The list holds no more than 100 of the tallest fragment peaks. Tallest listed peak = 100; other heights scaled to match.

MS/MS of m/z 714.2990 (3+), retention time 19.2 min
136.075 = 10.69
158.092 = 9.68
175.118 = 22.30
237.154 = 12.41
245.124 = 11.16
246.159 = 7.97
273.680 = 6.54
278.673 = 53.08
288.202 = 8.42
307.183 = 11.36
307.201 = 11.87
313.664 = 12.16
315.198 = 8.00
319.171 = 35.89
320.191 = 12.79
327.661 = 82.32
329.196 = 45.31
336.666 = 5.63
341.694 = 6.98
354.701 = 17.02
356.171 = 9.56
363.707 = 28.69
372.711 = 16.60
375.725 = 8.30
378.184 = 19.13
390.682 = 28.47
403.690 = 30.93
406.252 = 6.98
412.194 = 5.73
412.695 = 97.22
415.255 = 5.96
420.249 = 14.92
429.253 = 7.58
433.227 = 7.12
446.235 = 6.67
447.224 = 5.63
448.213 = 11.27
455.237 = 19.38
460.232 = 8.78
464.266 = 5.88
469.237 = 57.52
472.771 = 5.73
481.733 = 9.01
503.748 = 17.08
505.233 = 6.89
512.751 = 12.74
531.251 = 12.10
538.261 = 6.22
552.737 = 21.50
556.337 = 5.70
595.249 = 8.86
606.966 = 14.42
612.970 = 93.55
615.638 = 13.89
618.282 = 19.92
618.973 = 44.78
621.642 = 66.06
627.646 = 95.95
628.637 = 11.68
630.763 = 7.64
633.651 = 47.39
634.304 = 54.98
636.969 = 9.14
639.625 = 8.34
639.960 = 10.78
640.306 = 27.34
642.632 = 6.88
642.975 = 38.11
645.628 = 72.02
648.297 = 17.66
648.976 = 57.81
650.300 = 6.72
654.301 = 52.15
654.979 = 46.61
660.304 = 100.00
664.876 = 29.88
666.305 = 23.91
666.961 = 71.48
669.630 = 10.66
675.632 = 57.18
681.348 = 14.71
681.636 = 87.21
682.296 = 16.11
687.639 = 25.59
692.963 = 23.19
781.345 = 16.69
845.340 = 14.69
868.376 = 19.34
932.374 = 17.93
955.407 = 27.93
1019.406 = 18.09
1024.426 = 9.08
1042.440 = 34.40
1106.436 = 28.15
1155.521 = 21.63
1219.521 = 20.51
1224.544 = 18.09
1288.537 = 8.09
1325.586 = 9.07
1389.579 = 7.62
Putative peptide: (+229.16)-SRT(+79.97)TS(+79.97)LSSSYSM(+15.99)EGSR
Confidence: medium, 80%
Runners-up: (+229.16)-S(+79.97)RTTS(+79.97)LSSSYSM(+15.99)EGSR (very low, 15%)
The fragments leave the site open.
Protein: Protein NDRG2 (ndrg2, Q5PR98) | Species: Danio rerio
Assigned peaks (best match):
ion	m/z
imm Y	136.075
y1-NH3	158.092
y1	175.118
b2^2	237.154
y2-NH3	245.124
b3-H3PO4^2	278.673
y3	319.171
b3^2	327.661
b4-H3PO4^2	329.196
b4^2	378.184
b5-H3PO4^2	412.695
y4	448.213
b6-H3PO4^2	469.237
b7-H3PO4^2	512.751
y5-CH4SO	531.251
b7-H2O^2	552.737
b3-H3PO4	556.337
y5	595.249
y6-CH4SO	618.282
parent-H3PO4^3	681.636
parent-CH4SO^3	692.963
y7-CH4SO	781.345
y7	845.340
y8-CH4SO	868.376
y8	932.374
y9-CH4SO	955.407
y9	1019.406
y10-CH4SO	1042.440
y10	1106.436
y11-CH4SO	1155.521
y11	1219.521
y12-H3PO4	1288.537
y13-H3PO4	1389.579

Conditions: Origin (species): Danio rerio. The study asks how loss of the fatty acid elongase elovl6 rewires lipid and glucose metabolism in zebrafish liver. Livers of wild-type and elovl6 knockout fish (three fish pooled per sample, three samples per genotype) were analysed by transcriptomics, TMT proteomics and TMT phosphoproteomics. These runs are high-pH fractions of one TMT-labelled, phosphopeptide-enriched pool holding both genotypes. Liver lysis in 8 M urea, trypsin digestion, TMT labelling and pooling, high-pH reverse-phase fractionation into 6 fractions, IMAC phosphopeptide enrichment; nanoLC (EASY-nLC 1000) Q Exactive Plus DDA, HCD. Experimental condition: material: liver; extract: IMAC phosphopeptide enrichment; tmt mix: wild type and elovl6 knockout livers. The proteins were cleaved with trypsin. MS/MS on Q Exactive Plus, fragmentation by HCD.